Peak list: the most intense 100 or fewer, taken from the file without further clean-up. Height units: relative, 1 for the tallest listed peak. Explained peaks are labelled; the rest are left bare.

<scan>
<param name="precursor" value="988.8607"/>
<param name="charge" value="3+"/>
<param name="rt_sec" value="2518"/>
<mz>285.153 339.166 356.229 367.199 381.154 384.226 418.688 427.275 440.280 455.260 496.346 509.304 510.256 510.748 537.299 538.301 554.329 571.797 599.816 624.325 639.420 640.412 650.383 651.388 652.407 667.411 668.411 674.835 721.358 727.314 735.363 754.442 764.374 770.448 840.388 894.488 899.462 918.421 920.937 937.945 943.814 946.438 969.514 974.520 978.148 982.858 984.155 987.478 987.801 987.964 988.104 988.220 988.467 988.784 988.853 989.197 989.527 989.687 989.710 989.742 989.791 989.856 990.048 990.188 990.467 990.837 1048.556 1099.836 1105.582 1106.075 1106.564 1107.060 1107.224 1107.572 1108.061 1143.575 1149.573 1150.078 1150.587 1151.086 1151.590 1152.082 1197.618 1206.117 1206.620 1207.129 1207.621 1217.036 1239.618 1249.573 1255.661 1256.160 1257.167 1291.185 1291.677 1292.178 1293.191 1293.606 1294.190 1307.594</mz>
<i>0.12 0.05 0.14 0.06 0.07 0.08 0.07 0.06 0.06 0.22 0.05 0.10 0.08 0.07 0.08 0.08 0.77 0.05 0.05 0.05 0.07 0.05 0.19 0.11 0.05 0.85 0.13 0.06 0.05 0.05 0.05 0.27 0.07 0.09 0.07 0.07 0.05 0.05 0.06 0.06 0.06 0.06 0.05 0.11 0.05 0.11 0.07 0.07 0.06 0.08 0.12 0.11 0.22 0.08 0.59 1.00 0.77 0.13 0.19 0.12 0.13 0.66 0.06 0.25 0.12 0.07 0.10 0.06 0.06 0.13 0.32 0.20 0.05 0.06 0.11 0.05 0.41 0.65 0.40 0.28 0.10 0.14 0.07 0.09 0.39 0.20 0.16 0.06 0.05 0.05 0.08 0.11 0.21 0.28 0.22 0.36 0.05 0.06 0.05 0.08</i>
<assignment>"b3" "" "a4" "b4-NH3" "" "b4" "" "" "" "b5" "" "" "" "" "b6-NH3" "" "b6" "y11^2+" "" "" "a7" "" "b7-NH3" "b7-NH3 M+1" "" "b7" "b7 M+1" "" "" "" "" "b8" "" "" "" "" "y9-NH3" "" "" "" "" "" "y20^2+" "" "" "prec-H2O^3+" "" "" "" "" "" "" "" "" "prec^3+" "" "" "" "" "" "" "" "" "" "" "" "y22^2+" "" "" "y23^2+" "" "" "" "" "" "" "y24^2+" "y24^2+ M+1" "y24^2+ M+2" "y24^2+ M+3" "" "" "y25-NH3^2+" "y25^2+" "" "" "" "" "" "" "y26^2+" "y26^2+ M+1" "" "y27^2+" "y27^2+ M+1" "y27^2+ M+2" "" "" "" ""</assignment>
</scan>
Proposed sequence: GNLVAVISN[+0.9840]GTAVLGLGDIGPEAGKPVMEGK
Confidence in the match: fairly confident, 90%
Alternatives: none in contention
Mods: deamidation on N9 | Molecular formula: C129H218N34O43S | Precursor error: -1.2 ppm | Matched intensity: 45% | Bond coverage: 9 of 30 | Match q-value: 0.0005 | Measured neutral mass: 2963.560 Da

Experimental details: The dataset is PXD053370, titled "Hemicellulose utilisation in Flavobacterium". The biological material was derived from Flavobacterium sp. F52. Experimental condition: strain: DSM2064 (UW101); material: whole cells; medium: minimal A medium with glucose. Digestion protease: trypsin. What were the spectra measured on? Orbitrap Fusion.